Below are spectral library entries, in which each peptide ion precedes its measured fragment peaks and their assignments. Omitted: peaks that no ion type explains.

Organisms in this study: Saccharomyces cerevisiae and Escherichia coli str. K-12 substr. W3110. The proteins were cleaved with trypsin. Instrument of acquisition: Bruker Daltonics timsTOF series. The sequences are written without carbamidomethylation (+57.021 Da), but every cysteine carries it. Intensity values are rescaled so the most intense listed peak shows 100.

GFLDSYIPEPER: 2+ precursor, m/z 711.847
366.129	4	DSY internal
401.211	12	y(3)
433.206	9	b(4)
479.213	2	LDSY internal
627.308	100	y(5)
665.295	5	b(6)-H2O
683.302	16	b(6)
703.342	4	parent-NH3++
723.375	2	y(6)-NH3
740.388	29	y(6)
768.392	2	a(7)
778.382	4	b(7)-H2O
796.395	6	b(7)
903.460	9	y(7)
990.485	24	y(8)
1022.468	3	b(9)
1105.509	27	y(9)
1218.606	5	y(10)
ID confidence: firm, 99%

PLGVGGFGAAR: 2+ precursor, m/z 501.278
268.166	6	b(3)
357.186	6	y(4)-NH3
521.283	5	y(5)
578.304	10	y(6)
635.320	45	y(7)
734.392	18	y(8)
774.391	4	y(9)-NH3
791.411	100	y(9)
887.484	6	y(10)-NH3
904.493	62	y(10)
ID confidence: firm, 99%

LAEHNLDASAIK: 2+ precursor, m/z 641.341
418.258	4	y(4)
489.310	3	y(5)
586.311	6	y(6)-H2O
793.377	19	b(7)
831.452	14	y(8)
864.428	9	b(8)
933.446	10	b(9)-H2O
951.455	16	b(9)
968.513	43	y(9)
1004.475	10	b(10)-H2O
1022.493	9	b(10)
1097.552	15	y(10)
1135.573	12	b(11)
1168.601	22	y(11)
1281.677	100	parent
ID confidence: firm, 99%